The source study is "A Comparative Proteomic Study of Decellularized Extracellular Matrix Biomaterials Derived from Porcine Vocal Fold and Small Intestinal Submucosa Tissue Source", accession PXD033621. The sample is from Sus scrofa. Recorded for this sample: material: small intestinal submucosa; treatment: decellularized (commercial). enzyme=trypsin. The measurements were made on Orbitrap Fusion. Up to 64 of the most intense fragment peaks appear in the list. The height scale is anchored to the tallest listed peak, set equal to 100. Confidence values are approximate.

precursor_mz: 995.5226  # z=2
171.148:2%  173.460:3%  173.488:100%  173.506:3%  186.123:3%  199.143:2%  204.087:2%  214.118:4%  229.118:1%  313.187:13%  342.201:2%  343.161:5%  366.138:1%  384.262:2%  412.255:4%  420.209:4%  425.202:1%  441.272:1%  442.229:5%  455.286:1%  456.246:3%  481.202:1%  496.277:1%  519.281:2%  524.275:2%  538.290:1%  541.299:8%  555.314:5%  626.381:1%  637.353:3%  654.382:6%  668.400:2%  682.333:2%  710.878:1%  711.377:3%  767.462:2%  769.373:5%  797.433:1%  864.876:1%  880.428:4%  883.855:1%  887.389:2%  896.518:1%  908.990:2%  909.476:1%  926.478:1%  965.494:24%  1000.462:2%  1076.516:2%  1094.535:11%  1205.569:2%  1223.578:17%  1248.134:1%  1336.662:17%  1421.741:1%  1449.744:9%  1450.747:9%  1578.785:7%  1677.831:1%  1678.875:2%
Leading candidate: VVNVEIIEEPVSYVSGEK
Estimated probability: 0.99
Elemental formula: C89H144N20O31; Bonds covered: 11 of 17; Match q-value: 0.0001; Residues whose order the peaks leave open: P10-V11, S12-Y13, S15-K18
Identified fragments:
* 171.148 = a2
* 186.123 = internal-VN-28
* 199.143 = b2
* 214.118 = internal-VN
* 229.118 = internal-VE
* 313.187 = b3
* 342.201 = internal-VEI
* 343.161 = internal-NVE
* 384.262 = a4
* 412.255 = b4
* 420.209 = y4
* 442.229 = internal-VNVE
* 455.286 = internal-VEII
* 456.246 = internal-NVEI
* 519.281 = y5
* 524.275 = b5-17
* 541.299 = b5
* 637.353 = b6-17
* 654.382 = b6
* 767.462 = b7
* 769.373 = y7
* 965.494 = y9
* 1076.516 = y10-18
* 1094.535 = y10
* 1205.569 = y11-18
* 1223.578 = y11
* 1336.662 = y12
* 1449.744 = y13
* 1450.747 = y13+i
* 1578.785 = y14